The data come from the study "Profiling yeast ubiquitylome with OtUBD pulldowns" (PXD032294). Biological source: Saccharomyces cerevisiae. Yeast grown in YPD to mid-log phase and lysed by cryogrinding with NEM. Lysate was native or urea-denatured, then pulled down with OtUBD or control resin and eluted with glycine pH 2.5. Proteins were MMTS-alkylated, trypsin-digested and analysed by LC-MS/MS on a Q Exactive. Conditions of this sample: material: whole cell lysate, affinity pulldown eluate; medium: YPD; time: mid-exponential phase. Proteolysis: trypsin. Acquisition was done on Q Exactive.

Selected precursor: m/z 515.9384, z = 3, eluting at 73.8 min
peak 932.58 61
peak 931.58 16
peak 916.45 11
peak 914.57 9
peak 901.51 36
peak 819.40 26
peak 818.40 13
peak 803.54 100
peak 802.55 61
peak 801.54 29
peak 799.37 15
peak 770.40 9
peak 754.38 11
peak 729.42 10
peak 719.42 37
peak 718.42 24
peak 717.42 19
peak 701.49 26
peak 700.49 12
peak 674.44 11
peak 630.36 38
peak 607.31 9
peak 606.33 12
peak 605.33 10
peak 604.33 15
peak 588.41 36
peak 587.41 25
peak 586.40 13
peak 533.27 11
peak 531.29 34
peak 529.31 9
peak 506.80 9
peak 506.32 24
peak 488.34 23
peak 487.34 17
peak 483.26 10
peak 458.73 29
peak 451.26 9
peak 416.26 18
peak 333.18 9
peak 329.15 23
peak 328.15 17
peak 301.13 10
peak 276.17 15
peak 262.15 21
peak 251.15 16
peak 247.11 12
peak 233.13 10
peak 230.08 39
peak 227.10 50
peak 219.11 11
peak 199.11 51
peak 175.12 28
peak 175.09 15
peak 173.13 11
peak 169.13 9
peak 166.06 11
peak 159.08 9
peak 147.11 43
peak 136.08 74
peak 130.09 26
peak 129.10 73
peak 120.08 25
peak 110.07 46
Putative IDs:
1) YHTVGSATVVDLQR, almost certain
Formula: C67H108N20O22
Calculated mass: 1544.7947 Da
Precursor error: -0.9 ppm
Backbone bonds with an ion: 7 of 13
Protein match: Probable ADP-ribose 1''-phosphate phosphatase YML087W (YMR087W, Q04299)
Observed mass: 1544.793 Da
Order taken from the database: Y1-H2, T3-S6, A7-T8, L12-Q13
Peak identities:
y1+ 175.12
y3+ 416.26
y4+ 531.29
y5+ 630.36
y6+ 729.42
y8+ 901.51
y8++ 451.26
b2+ 301.13
b9+ 916.45
b9++ 458.73
b8-H2O+ 799.37
Imm-H 110.07
Imm-Y 136.08